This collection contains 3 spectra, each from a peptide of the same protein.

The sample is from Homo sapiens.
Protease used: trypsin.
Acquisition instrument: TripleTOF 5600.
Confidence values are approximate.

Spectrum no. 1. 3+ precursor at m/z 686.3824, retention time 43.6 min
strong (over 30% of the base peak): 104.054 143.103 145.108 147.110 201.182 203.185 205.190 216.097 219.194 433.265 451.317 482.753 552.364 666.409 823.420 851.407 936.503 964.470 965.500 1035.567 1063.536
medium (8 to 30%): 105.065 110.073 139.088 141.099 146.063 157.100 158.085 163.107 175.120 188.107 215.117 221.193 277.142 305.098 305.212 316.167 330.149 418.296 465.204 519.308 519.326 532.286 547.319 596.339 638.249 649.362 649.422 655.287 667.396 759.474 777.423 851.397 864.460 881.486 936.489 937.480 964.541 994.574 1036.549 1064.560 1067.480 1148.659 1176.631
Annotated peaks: y1+ = 451.317; y2+ = 552.364; y3+ = 666.409; y5+ = 881.486; y6+ = 994.574; y7++ = 547.319; b2+ = 305.098; b5+ = 655.287; b7+ = 851.397; b8+ = 964.470; b8++ = 482.753; b9+ = 1063.536; b9++ = 532.286; b10+ = 1176.631; y5-NH3+ = 864.460; b5-NH3+ = 638.249; a1+ = 146.063; a8+ = 936.489; imm M = 104.054; imm H = 110.073; cleaved tag = 305.212
Suggested sequence: [Acetyl]-MMGHRPVLVLSQNTK[iTRAQ8plex] - 0.99

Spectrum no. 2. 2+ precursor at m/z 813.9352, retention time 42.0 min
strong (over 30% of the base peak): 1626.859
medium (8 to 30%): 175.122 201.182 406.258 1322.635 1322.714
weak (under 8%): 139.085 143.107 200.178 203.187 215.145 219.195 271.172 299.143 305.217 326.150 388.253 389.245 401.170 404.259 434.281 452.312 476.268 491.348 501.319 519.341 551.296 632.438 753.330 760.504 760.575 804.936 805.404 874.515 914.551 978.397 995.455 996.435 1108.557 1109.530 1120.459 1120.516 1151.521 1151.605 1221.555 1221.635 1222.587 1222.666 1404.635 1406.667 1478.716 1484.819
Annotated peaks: y1+ = 175.122; y3+ = 389.245; y7+ = 753.330; y9+ = 995.455; b1+ = 406.258; b2+ = 519.341; b3+ = 632.438; b5+ = 874.515; b8+ = 1151.605; y2-NH3+ = 271.172; y9-NH3+ = 978.397; b10-NH3+ = 1322.635; a2+ = 491.348; precursor-H2O++ = 804.936; precursor-NH3++ = 805.404; precursor+ = 1626.859
Suggested sequence: [iTRAQ8plex]-TLIQNC[Methylthio]GASTIR - 0.99

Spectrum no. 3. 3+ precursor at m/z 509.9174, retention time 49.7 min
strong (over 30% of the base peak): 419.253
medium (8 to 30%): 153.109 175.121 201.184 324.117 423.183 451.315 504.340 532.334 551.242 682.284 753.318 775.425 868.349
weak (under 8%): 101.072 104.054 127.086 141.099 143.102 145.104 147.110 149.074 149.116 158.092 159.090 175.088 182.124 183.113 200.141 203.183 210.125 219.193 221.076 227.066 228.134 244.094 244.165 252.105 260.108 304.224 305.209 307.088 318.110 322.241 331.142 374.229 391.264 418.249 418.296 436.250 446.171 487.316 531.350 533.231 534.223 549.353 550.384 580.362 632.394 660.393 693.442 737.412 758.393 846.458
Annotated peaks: y1+ = 175.121; y2+ = 324.117; y3+ = 423.183; y4+ = 551.242; y5+ = 682.284; y6+ = 753.318; y7+ = 868.349; b1+ = 419.253; b2+ = 532.334; b3+ = 660.393; b4+ = 775.425; b5+ = 846.458; y1-NH3+ = 158.092; y2-NH3+ = 307.088; y4-H2O+ = 533.231; y4-NH3+ = 534.223; b4-NH3+ = 758.393; a1+ = 391.264; a2+ = 504.340; a3+ = 632.394; int QV = 228.134; int QD = 244.094; int MQ = 260.108; int DAM = 318.110; int AMQ = 331.142; int QDAM = 446.171; imm Q = 101.072; imm M = 104.054; cleaved tag = 305.209
Suggested sequence: [iTRAQ8plex]-NLQDAMQVC[Methylthio]R - 0.99

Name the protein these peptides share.
T-complex protein 1 subunit gamma (CCT3, P49368).

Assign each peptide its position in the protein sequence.
MMGHRPVLVLSQNTK (1-15), NLQDAMQVCR (390-399), TLIQNCGASTIR (450-461).

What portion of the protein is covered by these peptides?
37/545 residues (7%).